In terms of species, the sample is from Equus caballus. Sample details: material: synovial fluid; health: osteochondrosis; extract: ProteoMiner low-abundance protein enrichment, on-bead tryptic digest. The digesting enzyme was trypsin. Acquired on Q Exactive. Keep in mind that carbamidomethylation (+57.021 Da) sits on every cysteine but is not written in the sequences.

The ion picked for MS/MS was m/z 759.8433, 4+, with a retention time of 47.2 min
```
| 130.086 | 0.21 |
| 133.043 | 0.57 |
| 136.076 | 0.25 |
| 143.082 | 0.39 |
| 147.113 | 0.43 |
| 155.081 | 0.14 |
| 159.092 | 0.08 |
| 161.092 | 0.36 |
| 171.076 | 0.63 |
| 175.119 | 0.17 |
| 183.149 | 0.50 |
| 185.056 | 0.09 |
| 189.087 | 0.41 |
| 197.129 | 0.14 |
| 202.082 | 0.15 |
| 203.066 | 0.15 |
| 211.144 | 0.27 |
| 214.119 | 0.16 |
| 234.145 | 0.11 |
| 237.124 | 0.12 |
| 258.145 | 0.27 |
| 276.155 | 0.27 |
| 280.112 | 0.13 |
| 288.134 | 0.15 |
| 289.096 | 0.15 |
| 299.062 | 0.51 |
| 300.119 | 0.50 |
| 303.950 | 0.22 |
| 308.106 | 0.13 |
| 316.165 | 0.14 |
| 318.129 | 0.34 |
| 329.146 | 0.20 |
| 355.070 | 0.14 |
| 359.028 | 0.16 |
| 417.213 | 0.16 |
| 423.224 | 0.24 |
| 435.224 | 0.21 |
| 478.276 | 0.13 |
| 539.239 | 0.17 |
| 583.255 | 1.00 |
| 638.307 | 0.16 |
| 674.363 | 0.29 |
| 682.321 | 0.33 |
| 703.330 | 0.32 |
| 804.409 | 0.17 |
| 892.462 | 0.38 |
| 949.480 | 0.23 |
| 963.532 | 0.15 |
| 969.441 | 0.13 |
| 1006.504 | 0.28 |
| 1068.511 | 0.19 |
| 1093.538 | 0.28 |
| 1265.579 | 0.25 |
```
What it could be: {"STELCAGHLVGGVDSCQGDSGGPLVCFEK": "99%"}
Precursor error: +0.6 ppm; Share of listed intensity explained: 68%; Source protein: Plasminogen (PLG, P80010); Measured neutral mass: 3035.344 Da
Identified fragments:
m/z 583.255: y4
m/z 171.076: b2-H2O
m/z 133.043: imm C(cam)
m/z 183.149: internal PL-CO
m/z 300.119: b3-H2O
m/z 147.113: y1
m/z 189.087: b2
m/z 892.462: y7
m/z 161.092: a2
m/z 318.129: b3
m/z 682.321: y5
m/z 1093.538: y10
m/z 1006.504: y9
m/z 211.144: internal PL
m/z 276.155: y2
m/z 258.145: y2-H2O
m/z 1265.579: y12
m/z 423.224: y3
m/z 949.480: y8
m/z 130.086: y1-NH3
m/z 329.146: internal GGVD
m/z 1068.511: b10
m/z 214.119: internal VGG
m/z 289.096: internal CQ
m/z 202.082: internal SGG
m/z 203.066: internal DS
m/z 155.081: internal GP
m/z 969.441: b9
m/z 280.112: internal CF-CO
m/z 308.106: internal CF
m/z 185.056: internal DS-H2O